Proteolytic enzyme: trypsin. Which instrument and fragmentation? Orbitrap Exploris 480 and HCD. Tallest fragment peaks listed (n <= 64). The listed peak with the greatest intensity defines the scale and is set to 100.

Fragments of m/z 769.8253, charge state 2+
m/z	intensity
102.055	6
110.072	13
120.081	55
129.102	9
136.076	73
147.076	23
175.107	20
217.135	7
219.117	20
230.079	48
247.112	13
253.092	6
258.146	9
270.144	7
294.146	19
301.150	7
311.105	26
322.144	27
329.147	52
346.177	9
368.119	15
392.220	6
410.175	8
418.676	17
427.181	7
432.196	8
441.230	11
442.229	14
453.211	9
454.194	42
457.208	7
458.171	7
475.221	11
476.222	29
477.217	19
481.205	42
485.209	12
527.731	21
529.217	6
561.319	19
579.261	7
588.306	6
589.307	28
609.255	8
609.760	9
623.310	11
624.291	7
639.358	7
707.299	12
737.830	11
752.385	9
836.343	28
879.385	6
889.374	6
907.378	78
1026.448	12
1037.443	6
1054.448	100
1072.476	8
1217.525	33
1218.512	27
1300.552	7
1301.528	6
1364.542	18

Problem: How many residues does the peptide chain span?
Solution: Peptide length = 13 residues.

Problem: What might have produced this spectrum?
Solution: HDDLPEEAFYM[Oxidation]VG (99%)

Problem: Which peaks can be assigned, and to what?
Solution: 175.107 is y2 | 322.144 is y3 | 485.209 is y4 | 253.092 is b2 | 368.119 is b3 | 481.205 is b4 | 707.299 is b6 | 836.343 is b7 | 418.676 is b7 2+ | 907.378 is b8 | 454.194 is b8 2+ | 1054.448 is b9 | 527.731 is b9 2+ | 1217.525 is b10 | 609.255 is b10 2+ | 1364.542 is b11 | 258.146 is y3-CH4SO | 889.374 is b8-H2O | 1300.552 is b11-CH4SO | 453.211 is a4 | 879.385 is a8 | 1026.448 is a9 | 737.830 is parent-CH4SO 2+ | 219.117 is int. M[Oxidation]V-CO | 247.112 is int. M[Oxidation]V | 311.105 is int. YM[Oxidation] | 410.175 is int. YM[Oxidation]V | 427.181 is int. PEEA | 102.055 is immonium E | 110.072 is immonium H | 120.081 is immonium F | 136.076 is immonium Y | 609.760 is b10 2+ isotope